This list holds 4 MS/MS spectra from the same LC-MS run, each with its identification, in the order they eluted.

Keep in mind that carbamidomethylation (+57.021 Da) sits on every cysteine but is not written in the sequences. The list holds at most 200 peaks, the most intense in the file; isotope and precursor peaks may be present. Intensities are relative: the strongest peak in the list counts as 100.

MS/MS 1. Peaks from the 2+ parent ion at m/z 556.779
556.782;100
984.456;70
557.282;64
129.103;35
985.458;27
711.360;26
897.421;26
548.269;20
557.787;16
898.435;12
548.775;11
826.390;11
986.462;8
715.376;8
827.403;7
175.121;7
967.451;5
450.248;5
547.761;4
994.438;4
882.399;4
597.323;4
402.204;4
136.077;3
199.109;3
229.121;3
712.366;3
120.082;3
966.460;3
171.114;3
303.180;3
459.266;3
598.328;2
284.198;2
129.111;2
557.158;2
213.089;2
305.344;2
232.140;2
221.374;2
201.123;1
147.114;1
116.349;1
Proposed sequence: KSADNFFQR
Certainty: 99%
Chemical formula: C49H73N15O15; Bonds covered: 8 of 8; Neutral mass: 1111.543 Da
Peak labels: {"175.121": "y1", "303.180": "y2", "450.248": "y3", "597.323": "y4", "711.360": "y5", "826.390": "y6", "897.421": "y7", "984.456": "y8", "402.204": "b4", "966.460": "y8-H2O", "967.451": "y8-NH3", "199.109": "b2-NH3", "548.269": "precursor-NH3 2+", "556.782": "precursor 2+", "120.082": "imm F", "548.775": "precursor-NH3 2+ isotope", "557.282": "precursor 2+ isotope", "557.787": "precursor 2+ 2nd isotope", "598.328": "y4 isotope", "712.366": "y5 isotope", "985.458": "y8 isotope", "986.462": "y8 2nd isotope"}

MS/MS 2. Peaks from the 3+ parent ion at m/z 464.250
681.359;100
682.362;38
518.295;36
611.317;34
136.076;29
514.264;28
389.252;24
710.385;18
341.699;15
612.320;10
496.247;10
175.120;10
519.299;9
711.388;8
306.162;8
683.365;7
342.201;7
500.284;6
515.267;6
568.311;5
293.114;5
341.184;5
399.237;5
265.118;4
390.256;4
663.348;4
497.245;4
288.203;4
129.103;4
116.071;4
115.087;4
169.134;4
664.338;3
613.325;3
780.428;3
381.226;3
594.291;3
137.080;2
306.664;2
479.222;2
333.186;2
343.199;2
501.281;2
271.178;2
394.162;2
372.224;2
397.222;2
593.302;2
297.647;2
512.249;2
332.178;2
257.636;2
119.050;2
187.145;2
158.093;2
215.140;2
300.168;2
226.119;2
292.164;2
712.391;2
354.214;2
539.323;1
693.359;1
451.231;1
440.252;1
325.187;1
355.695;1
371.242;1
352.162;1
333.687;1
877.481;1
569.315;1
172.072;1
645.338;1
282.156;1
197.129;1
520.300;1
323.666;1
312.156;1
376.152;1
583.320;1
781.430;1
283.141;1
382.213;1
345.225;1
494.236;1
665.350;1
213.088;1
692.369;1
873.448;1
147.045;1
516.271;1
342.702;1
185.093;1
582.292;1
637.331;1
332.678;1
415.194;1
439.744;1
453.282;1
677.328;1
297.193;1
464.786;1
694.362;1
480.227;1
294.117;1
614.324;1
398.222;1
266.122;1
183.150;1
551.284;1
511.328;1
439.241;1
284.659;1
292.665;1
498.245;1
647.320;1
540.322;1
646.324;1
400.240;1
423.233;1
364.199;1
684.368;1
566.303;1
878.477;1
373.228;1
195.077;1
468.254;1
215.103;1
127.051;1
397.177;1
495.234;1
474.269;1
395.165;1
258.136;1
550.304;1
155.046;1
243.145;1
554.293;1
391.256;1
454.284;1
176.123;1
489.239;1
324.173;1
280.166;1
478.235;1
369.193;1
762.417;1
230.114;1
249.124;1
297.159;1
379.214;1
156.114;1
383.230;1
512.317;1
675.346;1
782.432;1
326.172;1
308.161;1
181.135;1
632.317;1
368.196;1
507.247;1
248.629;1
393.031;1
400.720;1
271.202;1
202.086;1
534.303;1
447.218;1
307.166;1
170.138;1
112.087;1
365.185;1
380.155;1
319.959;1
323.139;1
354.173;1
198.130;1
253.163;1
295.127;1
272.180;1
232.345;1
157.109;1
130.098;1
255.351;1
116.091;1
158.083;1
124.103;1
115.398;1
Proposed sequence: GNKVDPVYETLR
Certainty: 99%
Chemical formula: C61H99N17O20; Bonds covered: 10 of 11; Neutral mass: 1389.728 Da
Peak labels: {"175.120": "y1", "288.203": "y2", "389.252": "y3", "518.295": "y4", "681.359": "y5", "341.184": "y5 2+", "780.428": "y6", "877.481": "y7", "439.241": "y7 2+", "172.072": "b2", "300.168": "b3", "399.237": "b4", "514.264": "b5", "257.636": "b5 2+", "611.317": "b6", "306.162": "b6 2+", "710.385": "b7", "355.695": "b7 2+", "873.448": "b8", "157.109": "y1-H2O", "158.093": "y1-NH3", "271.178": "y2-NH3", "371.242": "y3-H2O", "372.224": "y3-NH3", "500.284": "y4-H2O", "663.348": "y5-H2O", "664.338": "y5-NH3", "332.178": "y5-H2O 2+", "762.417": "y6-H2O", "155.046": "b2-NH3", "282.156": "b3-H2O", "283.141": "b3-NH3", "381.226": "b4-H2O", "382.213": "b4-NH3", "248.629": "b5-H2O 2+", "249.124": "b5-NH3 2+", "593.302": "b6-H2O", "594.291": "b6-NH3", "297.159": "b6-H2O 2+", "297.647": "b6-NH3 2+", "692.369": "b7-H2O", "693.359": "b7-NH3", "583.320": "a6", "169.134": "int(PV-CO)", "185.093": "int(DP-CO)", "187.145": "int(TL-CO)", "197.129": "int(PV)", "213.088": "int(DP)", "215.103": "int(VD)", "215.140": "int(TL)", "243.145": "int(NK)", "265.118": "int(YE-CO)", "293.114": "int(YE)", "312.156": "int(VDP)", "343.199": "int(KVD)", "376.152": "int(YET-H2O)", "394.162": "int(YET)", "440.252": "int(KVDP)", "489.239": "int(PVYE)", "507.247": "int(YETL)", "112.087": "imm R-NH3", "136.076": "imm Y", "137.080": "imm Y isotope", "170.138": "int(PV-CO) isotope", "176.123": "y1 isotope", "258.136": "b5 2+ isotope", "266.122": "int(YE-CO) isotope", "272.180": "y2-NH3 isotope", "294.117": "int(YE) isotope", "306.664": "b6 2+ isotope", "307.166": "b6 2+ 2nd isotope", "332.678": "y5-H2O 2+ isotope", "373.228": "y3-NH3 isotope", "390.256": "y3 isotope", "391.256": "y3 2nd isotope", "395.165": "int(YET) isotope", "400.240": "b4 isotope", "515.267": "b5 isotope", "516.271": "b5 2nd isotope", "519.299": "y4 isotope", "520.300": "y4 2nd isotope", "612.320": "b6 isotope", "613.325": "b6 2nd isotope", "614.324": "b6 3rd isotope", "682.362": "y5 isotope", "683.365": "y5 2nd isotope", "684.368": "y5 3rd isotope", "694.362": "b7-NH3 isotope", "711.388": "b7 isotope", "712.391": "b7 2nd isotope", "781.430": "y6 isotope", "782.432": "y6 2nd isotope", "878.477": "y7 isotope"}

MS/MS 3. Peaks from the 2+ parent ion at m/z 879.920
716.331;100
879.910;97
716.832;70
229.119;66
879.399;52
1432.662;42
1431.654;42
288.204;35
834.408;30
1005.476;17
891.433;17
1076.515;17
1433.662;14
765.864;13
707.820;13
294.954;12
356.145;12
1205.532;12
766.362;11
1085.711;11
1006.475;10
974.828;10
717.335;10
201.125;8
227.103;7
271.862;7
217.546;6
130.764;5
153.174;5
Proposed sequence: VEVPEEANGPGGGYDLR
Certainty: 99%
Chemical formula: C75H115N21O28; Bonds covered: 7 of 16; Neutral mass: 1757.825 Da
Peak labels: {"288.204": "y2", "834.408": "y8", "891.433": "y9", "1005.476": "y10", "1076.515": "y11", "1431.654": "y14", "716.331": "y14 2+", "765.864": "y15 2+", "229.119": "b2", "707.820": "y14-NH3 2+", "201.125": "a2", "227.103": "int(PE)", "356.145": "int(PEE)", "716.832": "y14 2+ isotope", "717.335": "y14 2+ 2nd isotope", "766.362": "y15 2+ isotope", "1006.475": "y10 isotope", "1432.662": "y14 isotope", "1433.662": "y14 2nd isotope"}

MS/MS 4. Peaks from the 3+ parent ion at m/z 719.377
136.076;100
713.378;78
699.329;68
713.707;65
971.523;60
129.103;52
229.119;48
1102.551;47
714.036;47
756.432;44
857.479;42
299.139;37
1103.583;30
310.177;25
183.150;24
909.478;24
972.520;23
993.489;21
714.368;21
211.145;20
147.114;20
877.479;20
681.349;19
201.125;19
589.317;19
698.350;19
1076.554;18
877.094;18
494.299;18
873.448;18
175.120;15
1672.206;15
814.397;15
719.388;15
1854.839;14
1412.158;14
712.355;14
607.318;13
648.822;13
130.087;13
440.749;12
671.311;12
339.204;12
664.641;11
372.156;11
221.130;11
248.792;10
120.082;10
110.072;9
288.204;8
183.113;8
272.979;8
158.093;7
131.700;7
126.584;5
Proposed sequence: QGSLSKDPLQMNTYVALYK
Certainty: 90%
Chemical formula: C96H154N24O30S; Bonds covered: 6 of 18; Neutral mass: 2155.109 Da
Peak labels: {"147.114": "y1", "310.177": "y2", "494.299": "y4", "756.432": "y6", "857.479": "y7", "971.523": "y8", "129.103": "y1-H2O", "130.087": "y1-NH3", "698.350": "b7-H2O", "699.329": "b7-NH3", "909.478": "b9-NH3", "158.093": "a2", "713.378": "precursor-H2O 3+", "183.113": "int(SL-H2O)", "183.150": "int(PL-CO)", "201.125": "int(SL)", "211.145": "int(PL)", "339.204": "int(PLQ)", "136.076": "imm Y", "713.707": "precursor-H2O 3+ isotope", "714.036": "precursor-H2O 3+ 2nd isotope", "714.368": "precursor-H2O 3+ 3rd isotope", "972.520": "y8 isotope"}

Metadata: Sample organism: Homo sapiens. The experiment used HCD for fragmentation.